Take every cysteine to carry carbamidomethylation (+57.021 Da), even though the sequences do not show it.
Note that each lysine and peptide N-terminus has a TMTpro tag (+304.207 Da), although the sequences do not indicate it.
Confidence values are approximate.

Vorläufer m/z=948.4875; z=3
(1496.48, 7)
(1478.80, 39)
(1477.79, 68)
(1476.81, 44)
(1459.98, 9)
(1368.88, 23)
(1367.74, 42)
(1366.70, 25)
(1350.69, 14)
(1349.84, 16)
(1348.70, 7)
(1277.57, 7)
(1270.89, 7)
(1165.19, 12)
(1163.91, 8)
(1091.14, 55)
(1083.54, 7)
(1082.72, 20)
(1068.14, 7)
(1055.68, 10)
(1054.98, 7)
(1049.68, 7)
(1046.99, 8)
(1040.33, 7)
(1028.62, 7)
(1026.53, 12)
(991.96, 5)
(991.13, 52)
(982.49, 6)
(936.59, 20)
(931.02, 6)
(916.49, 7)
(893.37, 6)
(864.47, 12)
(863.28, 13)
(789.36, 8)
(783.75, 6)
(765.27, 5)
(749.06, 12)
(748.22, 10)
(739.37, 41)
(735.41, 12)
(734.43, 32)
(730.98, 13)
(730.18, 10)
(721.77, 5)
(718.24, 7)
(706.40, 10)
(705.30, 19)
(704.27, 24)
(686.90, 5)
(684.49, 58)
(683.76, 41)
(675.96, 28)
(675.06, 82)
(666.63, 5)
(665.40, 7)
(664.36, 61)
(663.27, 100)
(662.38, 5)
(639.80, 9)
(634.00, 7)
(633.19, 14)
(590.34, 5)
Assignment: TLAQAM(ox)LNN(deam)AQPDQYEAPDK
Est. probability: 0.45
Not ruled out: TLAQAM(ox)LN(deam)NAQPDQYEAPDK, probability 0.30; TLAQAM(ox)LNNAQ(deam)PDQYEAPDK, probability 0.10; TLAQAM(ox)LNNAQPDQ(deam)YEAPDK, probability 0.10
The site of the modification is ambiguous.
Source protein: Transportin-1 (TNPO1, Q92973)
Explained peaks under the best match: 590.34 b3, 663.27 y3, 734.43 y4, 735.41 y4 13C, 739.37 b11^2+, 748.22 y10^2+, 783.75 y11^2+, 789.36 b5, 863.28 y5, 936.59 b6, 991.13 b15^2+, 1026.53 y6, 1049.68 b7, 1055.68 b16^2+, 1091.14 b17^2+, 1348.70 y9-H2O, 1349.84 b10, 1350.69 b10 13C, 1366.70 y9, 1477.79 b11, 1478.80 b11 13C

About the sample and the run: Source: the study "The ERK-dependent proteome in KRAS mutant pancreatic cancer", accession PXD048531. Taxon: Homo sapiens. For digestion, trypsin was used. Spectra were recorded on Orbitrap Fusion Lumos using CID fragmentation. Fragment tolerance: 0.5 m/z.